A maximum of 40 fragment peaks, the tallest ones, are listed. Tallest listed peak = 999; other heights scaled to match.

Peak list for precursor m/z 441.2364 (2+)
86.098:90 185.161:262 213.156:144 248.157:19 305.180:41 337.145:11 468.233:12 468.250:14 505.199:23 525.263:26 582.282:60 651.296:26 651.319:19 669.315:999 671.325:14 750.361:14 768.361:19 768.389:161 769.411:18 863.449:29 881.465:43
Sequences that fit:
1. IVSGGYGTK | 0.99
Elemental formula: C39H64N10O13 | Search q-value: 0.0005 | Residues the ladder does not order: T8-K9
Fragment assignments: y(2) 248.157; y(3) 305.180; y(4) 468.250; y(5) 525.263; y(6) 582.282; y(7) 669.315; y(8) 768.389; b(2) 213.156; y(7)-H2O 651.319; y(8)-H2O 750.361; a(2) 185.161; prec 881.465; L/I immonium 86.098

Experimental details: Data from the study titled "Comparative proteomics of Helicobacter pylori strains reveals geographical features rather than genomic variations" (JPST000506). Cleaved with trypsin.